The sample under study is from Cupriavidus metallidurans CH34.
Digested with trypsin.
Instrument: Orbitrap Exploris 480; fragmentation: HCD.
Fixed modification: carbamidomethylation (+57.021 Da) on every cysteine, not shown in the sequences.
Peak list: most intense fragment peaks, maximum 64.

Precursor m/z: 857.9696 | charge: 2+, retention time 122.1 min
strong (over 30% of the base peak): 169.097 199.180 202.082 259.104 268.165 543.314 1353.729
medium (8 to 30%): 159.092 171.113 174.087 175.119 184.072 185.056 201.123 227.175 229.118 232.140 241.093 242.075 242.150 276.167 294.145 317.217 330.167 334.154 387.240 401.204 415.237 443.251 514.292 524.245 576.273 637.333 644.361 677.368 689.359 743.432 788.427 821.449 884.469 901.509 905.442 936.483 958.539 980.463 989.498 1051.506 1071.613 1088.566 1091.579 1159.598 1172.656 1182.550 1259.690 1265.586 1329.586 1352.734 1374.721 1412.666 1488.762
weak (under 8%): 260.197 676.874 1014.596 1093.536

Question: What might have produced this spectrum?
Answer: IITDLAVMDVTPEGLK (confident)

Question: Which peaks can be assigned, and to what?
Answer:
260.197: y2
317.217: y3
543.314: y5
644.361: y6
743.432: y7
989.498: y9
1088.566: y10
1159.598: y11
1488.762: y14
227.175: b2
443.251: b4
199.180: a2
330.167: internal-ITD
401.204: internal-TDLA
415.237: internal-LAVM

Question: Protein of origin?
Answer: Acetyl-CoA:acetoacetyl-CoA transferase, beta subunit (atoA, Q1LP86), residues 175 to 190.

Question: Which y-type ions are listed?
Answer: y2, y3, y5, y6, y7, y9, y10, y11 and y14.

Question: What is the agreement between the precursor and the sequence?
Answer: Calculated m/z 857.9684 implies an error of +1.4 ppm.

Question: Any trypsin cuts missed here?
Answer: None were missed.